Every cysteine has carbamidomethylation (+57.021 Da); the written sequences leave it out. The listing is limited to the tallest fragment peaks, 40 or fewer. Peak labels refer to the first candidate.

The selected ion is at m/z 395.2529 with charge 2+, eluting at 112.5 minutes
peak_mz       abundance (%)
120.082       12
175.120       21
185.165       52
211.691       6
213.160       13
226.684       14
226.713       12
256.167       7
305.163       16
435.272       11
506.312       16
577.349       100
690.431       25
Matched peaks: 120.082 = imm F; 175.120 = y1; 185.165 = a2; 213.160 = b2; 256.167 = internal-LAA; 435.272 = y3; 506.312 = y4; 577.349 = y5; 690.431 = y6
Likeliest peptide: VLAAFLR
Assignment confidence: 50%
Alternatives: VIAAFIR, 50%
Neutral mass: 788.491 Da

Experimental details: Origin (species): Homo sapiens. Sample conditions: strain: HEK293T; material: nuclear extract; extract: pull-down with biotinylated G4-containing core promoter DNA; treatment: TMPyP4; dose: 20 µM. Protease for the digest: trypsin. Setup: Orbitrap Exploris 480, HCD.